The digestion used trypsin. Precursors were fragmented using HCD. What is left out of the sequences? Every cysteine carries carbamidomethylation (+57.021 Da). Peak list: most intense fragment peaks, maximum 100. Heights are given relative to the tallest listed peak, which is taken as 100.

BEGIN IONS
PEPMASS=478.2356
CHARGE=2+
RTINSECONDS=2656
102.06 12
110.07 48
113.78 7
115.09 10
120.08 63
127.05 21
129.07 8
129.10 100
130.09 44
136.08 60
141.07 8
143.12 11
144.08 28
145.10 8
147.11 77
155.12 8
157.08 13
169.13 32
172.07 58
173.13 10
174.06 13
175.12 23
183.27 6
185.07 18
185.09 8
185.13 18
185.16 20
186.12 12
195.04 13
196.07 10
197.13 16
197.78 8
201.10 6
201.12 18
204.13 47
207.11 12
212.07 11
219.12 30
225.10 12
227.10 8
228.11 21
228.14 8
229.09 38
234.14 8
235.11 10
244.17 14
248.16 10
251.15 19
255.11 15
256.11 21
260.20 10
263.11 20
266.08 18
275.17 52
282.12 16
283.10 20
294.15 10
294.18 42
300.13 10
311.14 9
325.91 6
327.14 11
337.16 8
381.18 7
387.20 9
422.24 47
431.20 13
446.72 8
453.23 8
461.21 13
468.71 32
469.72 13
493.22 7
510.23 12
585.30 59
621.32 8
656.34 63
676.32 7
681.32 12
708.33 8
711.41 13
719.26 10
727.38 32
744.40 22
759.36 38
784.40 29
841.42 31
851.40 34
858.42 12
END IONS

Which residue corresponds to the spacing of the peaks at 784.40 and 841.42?
Gap 57.02: glycine (G), residue mass 57.02.

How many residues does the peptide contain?
10 residues long.

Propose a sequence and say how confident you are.
* NGGAAYFAGK - 0.99

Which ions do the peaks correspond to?
imm F	120.08
int(GA)	129.07
y1-H2O	129.10
y1-NH3	130.09
imm Y	136.08
a2	144.08
y1	147.11
b2	172.07
y2-H2O	186.12
y2	204.13
int(AY-CO)	207.11
b3-NH3	212.07
b3	229.09
int(AY)	235.11
y3	275.17
b4-H2O	282.12
b4-NH3	283.10
b4	300.13
int(YF)	311.14
y4	422.24
prec-NH3++	469.72
y5	585.30
y6	656.34
y7	727.38
y8	784.40
y9	841.42

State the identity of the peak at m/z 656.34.
Peak at m/z 656.34, assigned y6: the last 6 residues (AYFAGK), charge 1+.